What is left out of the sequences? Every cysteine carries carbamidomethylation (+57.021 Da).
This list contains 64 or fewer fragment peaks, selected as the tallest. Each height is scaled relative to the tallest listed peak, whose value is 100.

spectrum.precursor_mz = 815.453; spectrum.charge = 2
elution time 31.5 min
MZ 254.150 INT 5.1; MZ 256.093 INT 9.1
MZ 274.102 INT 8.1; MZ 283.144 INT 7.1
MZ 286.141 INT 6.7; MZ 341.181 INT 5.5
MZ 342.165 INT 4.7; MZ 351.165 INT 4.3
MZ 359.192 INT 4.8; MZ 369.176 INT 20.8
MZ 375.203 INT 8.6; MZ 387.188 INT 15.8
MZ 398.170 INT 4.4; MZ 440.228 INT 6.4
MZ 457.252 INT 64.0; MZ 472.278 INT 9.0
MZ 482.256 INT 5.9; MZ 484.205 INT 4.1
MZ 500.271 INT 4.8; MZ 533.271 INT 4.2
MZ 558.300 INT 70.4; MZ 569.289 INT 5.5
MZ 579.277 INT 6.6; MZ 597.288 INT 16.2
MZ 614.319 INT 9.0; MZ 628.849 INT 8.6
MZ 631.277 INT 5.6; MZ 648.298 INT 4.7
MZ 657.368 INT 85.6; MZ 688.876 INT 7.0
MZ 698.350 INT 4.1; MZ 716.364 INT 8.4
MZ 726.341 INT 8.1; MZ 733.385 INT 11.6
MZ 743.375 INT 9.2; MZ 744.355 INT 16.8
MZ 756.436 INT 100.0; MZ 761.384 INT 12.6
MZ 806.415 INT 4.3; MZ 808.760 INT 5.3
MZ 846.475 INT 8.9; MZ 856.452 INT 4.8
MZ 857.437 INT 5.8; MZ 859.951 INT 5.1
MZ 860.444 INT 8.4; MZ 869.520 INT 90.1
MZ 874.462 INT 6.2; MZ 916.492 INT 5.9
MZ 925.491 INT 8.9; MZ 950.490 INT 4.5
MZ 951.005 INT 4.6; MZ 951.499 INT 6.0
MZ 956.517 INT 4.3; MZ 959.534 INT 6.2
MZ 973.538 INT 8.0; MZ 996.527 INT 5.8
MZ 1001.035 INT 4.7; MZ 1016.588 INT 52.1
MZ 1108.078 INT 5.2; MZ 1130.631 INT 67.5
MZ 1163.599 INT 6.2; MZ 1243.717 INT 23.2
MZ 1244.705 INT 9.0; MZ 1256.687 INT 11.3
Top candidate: LDGTLNFLVVTPQGR
Conf.: high, 99%
Runners-up: -
Theoretical neutral mass: 1628.8886 Da; Intensity explained: 79%; Bond coverage: 9 of 14; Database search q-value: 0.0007; Observed mass: 1628.891 Da; Stretches of unproven order: L1-G3, P12-R15
Matched peaks:
MZ 254.150 INT 5.1 unknown; MZ 256.093 INT 9.1 internal DGT-H2O
MZ 274.102 INT 8.1 internal DGT; MZ 283.144 INT 7.1 unknown
MZ 286.141 INT 6.7 b3; MZ 341.181 INT 5.5 unknown
MZ 342.165 INT 4.7 unknown; MZ 351.165 INT 4.3 unknown
MZ 359.192 INT 4.8 a4; MZ 369.176 INT 20.8 b4-H2O
MZ 375.203 INT 8.6 internal LNF; MZ 387.188 INT 15.8 b4
MZ 398.170 INT 4.4 unknown; MZ 440.228 INT 6.4 y4-NH3
MZ 457.252 INT 64.0 y4; MZ 472.278 INT 9.0 a5
MZ 482.256 INT 5.9 b5-H2O; MZ 484.205 INT 4.1 unknown
MZ 500.271 INT 4.8 b5; MZ 533.271 INT 4.2 unknown
MZ 558.300 INT 70.4 y5; MZ 569.289 INT 5.5 unknown
MZ 579.277 INT 6.6 unknown; MZ 597.288 INT 16.2 b6-NH3
MZ 614.319 INT 9.0 b6; MZ 628.849 INT 8.6 unknown
MZ 631.277 INT 5.6 unknown; MZ 648.298 INT 4.7 unknown
MZ 657.368 INT 85.6 y6; MZ 688.876 INT 7.0 unknown
MZ 698.350 INT 4.1 unknown; MZ 716.364 INT 8.4 unknown
MZ 726.341 INT 8.1 unknown; MZ 733.385 INT 11.6 a7
MZ 743.375 INT 9.2 b7-H2O; MZ 744.355 INT 16.8 b7-NH3
MZ 756.436 INT 100.0 y7; MZ 761.384 INT 12.6 b7
MZ 806.415 INT 4.3 unknown; MZ 808.760 INT 5.3 unknown
MZ 846.475 INT 8.9 a8; MZ 856.452 INT 4.8 b8-H2O
MZ 857.437 INT 5.8 b8-NH3; MZ 859.951 INT 5.1 unknown
MZ 860.444 INT 8.4 unknown; MZ 869.520 INT 90.1 y8
MZ 874.462 INT 6.2 b8; MZ 916.492 INT 5.9 unknown
MZ 925.491 INT 8.9 unknown; MZ 950.490 INT 4.5 unknown
MZ 951.005 INT 4.6 unknown; MZ 951.499 INT 6.0 unknown
MZ 956.517 INT 4.3 b9-NH3; MZ 959.534 INT 6.2 unknown
MZ 973.538 INT 8.0 b9; MZ 996.527 INT 5.8 unknown
MZ 1001.035 INT 4.7 unknown; MZ 1016.588 INT 52.1 y9
MZ 1108.078 INT 5.2 unknown; MZ 1130.631 INT 67.5 y10
MZ 1163.599 INT 6.2 unknown; MZ 1243.717 INT 23.2 y11
MZ 1244.705 INT 9.0 unknown; MZ 1256.687 INT 11.3 unknown

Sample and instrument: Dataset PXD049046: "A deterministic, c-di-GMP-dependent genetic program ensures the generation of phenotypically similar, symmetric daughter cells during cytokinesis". Species sampled: Myxococcus xanthus. Experimental condition: material: cells; treatment: biotin 100 µM and cephalexin 35 µg/ml; time: 4 h; medium: 1% CTT liquid medium; extract: streptavidin enrichment of biotinylated proteins, on-bead tryptic digest. The proteins were cleaved with trypsin. For these measurements the instrument was Orbitrap Exploris 480 and fragmentation was done by HCD.